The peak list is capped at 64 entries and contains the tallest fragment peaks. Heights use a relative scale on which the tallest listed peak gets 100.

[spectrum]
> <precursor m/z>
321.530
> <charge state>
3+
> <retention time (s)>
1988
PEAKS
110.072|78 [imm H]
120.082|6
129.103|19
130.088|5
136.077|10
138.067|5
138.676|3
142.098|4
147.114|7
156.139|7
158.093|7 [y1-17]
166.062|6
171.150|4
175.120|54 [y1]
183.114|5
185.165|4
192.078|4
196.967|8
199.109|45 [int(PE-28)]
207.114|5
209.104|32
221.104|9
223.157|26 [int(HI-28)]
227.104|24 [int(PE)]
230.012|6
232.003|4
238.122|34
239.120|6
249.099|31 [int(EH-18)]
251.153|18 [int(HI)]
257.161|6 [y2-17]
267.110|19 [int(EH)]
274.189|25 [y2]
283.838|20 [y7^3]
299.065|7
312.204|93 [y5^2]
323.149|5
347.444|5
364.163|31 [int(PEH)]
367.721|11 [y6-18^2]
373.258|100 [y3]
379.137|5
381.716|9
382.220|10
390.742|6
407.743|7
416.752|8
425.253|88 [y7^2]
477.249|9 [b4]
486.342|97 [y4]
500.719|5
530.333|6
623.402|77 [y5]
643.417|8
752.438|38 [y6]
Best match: LPEHIVVR, 90%
PTMs: none; Molecular formula: C44H75N13O11; Intensity explained: 76%; Protein's organism: Homo sapiens; Observed mass: 961.568 Da

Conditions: Source organism: Homo sapiens. Which fragmentation method? HCD.